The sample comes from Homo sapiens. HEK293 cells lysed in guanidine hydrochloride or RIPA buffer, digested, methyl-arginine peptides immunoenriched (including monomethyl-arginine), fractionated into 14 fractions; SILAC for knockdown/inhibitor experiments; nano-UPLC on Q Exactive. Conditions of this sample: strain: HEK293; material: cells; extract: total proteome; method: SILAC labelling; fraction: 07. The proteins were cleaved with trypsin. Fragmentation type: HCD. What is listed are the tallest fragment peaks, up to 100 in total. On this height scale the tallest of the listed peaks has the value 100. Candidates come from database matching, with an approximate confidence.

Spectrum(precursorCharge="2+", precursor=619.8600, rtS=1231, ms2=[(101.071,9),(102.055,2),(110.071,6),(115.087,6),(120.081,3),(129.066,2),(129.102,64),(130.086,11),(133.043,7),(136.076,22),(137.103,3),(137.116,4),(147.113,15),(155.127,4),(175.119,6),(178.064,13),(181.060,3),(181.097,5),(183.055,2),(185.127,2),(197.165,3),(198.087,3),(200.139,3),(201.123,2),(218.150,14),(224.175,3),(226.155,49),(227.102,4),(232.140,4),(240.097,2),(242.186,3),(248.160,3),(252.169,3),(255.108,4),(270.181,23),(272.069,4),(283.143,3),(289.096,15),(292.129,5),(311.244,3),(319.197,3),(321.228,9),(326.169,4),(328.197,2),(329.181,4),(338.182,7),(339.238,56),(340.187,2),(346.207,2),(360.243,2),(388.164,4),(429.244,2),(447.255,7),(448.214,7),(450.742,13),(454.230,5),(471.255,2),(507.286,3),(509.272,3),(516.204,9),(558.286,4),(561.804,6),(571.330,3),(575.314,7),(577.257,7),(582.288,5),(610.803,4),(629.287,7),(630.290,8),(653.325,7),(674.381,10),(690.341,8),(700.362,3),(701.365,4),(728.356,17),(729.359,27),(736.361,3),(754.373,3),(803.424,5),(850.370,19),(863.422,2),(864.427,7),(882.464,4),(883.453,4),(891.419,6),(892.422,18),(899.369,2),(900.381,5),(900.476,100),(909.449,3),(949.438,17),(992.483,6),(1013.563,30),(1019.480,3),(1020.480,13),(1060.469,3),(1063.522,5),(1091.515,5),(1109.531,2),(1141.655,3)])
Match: PKLPEVQQATK, 99%
Molecular formula: C55H95N15O17 | Calculated mass: 1237.7030 Da | Bonds covered: 10 of 10 | Protein match: Treacle protein (TCOF1, Q13428) | Protein's organism: Homo sapiens | Residues the ladder does not order: none
Fragment matches:
y_1	147.113
y_2	248.160
y_3	319.197
y_4	447.255
y_5	575.314
y_6	674.381
y_7	803.424
y_8	900.476
y_8++	450.742
y_9	1013.563
y_9++	507.286
y_10	1141.655
y_10++	571.330
b_2	226.155
b_3	339.238
y_1-H2O	129.102
y_1-NH3	130.086
y_4-H2O	429.244
y_5-NH3	558.286
y_6-NH3++	329.181
y_8-H2O	882.464
y_8-NH3	883.453
b_3-H2O	321.228
a_3	311.244
internal PEV	326.169
internal LPE	340.187
internal PEVQ	454.230
internal PEVQQ	582.288
internal PEVQQA	653.325
imm. Q	101.071
imm. E	102.055